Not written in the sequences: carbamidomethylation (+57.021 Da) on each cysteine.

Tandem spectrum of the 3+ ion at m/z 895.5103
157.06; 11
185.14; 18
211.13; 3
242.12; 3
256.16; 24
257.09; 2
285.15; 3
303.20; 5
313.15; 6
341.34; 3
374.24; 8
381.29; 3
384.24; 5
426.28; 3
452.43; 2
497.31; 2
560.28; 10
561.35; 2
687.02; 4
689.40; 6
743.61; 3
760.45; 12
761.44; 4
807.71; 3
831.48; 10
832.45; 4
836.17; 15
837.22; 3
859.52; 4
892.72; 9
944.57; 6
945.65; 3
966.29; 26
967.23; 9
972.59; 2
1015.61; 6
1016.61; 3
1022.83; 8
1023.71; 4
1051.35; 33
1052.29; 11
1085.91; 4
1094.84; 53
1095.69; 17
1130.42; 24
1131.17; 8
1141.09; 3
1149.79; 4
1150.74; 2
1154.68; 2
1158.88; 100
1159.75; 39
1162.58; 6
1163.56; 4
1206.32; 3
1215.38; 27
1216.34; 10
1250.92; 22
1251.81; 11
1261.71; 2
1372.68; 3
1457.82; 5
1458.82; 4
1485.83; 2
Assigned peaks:
303.20  y3 +GVK
374.24  y4 +A
560.28  y6 +GE
689.40  y7 +E
760.45  y8 +A
831.48  y9 +A
944.57  y10 +L
1015.61  y11 +A
1162.58  y12 +F
1261.71  y13 +V
1457.82  y15 +PV
807.71  y16^2+ +R
836.17  y17^2+ +G
892.72  y18^2+ +I
966.29  y19^2+ +F
1022.83  y20^2+ +I
1051.35  y21^2+ +G
1094.84  y22^2+ +S
1130.42  y23^2+ +A
1158.88  y24^2+ +G
1215.38  y25^2+ +L
1250.92  y26^2+ +A
185.14  b2 +AL
256.16  b3 +A
426.28  b5 +LG
497.31  b6 +A
285.15  y3-H2O
1149.79  y24-H2O^2+
1206.32  y25-H2O^2+
157.06  a2
561.35  y6 iso1
761.44  y8 iso1
832.45  y9 iso1
945.65  y10 iso1
1016.61  y11 iso1
1163.56  y12 iso1
1458.82  y15 iso1
Best candidate: ALALGASGIFIGRPVVFALAAEGEAGVK
How sure: 99%
Formula: C124H202N32O34; Precursor mass error: +1.1 ppm; Explained intensity: 74%; Bond coverage: 22 of 27; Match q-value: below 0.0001

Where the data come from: The biological source of the sample is Arabidopsis thaliana. Conditions of this sample: treatment: CLE45 peptide; material: roots; dose: 20 nM; time: 3 h treatment; extract: anti-GFP immunoprecipitate, gel lane 15-250 kDa. Protein cleavage by trypsin. Data acquired on Orbitrap Fusion. MS2 resolution: low (0.5 m/z tolerance).